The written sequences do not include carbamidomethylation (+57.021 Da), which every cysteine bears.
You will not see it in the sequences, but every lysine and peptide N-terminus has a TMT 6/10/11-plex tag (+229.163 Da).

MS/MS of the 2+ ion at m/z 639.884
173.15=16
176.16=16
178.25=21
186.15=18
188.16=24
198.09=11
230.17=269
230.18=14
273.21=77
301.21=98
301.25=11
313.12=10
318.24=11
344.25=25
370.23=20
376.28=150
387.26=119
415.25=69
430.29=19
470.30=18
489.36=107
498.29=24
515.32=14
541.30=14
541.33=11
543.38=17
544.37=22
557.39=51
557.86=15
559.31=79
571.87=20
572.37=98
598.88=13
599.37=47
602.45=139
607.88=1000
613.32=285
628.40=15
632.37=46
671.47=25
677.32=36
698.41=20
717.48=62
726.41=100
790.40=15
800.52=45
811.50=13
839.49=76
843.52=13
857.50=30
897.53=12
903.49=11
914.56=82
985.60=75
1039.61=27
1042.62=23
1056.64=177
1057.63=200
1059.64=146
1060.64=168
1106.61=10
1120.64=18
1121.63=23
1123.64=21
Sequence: ANM(ox)DILK, 99%
Modifications: oxidation on M3
Formula: C50[13C]8H101N11[15N]2O16S
Intensity explained: 62%
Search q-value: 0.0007
From protein: CoA-substrate-specific enzyme activase (Dhaf_2933, B8FYN3)
Protein's organism: Desulfitobacterium hafniense
Measured neutral mass: 1277.753 Da
What each peak is:
230.17,intact tag
273.21,a1
301.21,b1
376.28,y1
387.26,a2
415.25,b2
489.36,y2
498.29,b3-CH4SO
602.45,y3
607.88,prec-CH4SO++
613.32,b4-CH4SO
677.32,b4
717.48,y4
726.41,b5-CH4SO
790.40,b5
800.52,y5-CH4SO
839.49,b6-CH4SO
903.49,b6
914.56,y6-CH4SO

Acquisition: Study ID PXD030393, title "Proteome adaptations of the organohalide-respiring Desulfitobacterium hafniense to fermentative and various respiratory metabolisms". The analysed material came from Desulfitobacterium hafniense DCB-2. The sample: strain: DCB-2; material: cells; extract: OFF-Gel peptide fraction; fraction: 06. Protein digestion was performed with trypsin. The instrument was Orbitrap Fusion Lumos, and the fragmentation method was HCD.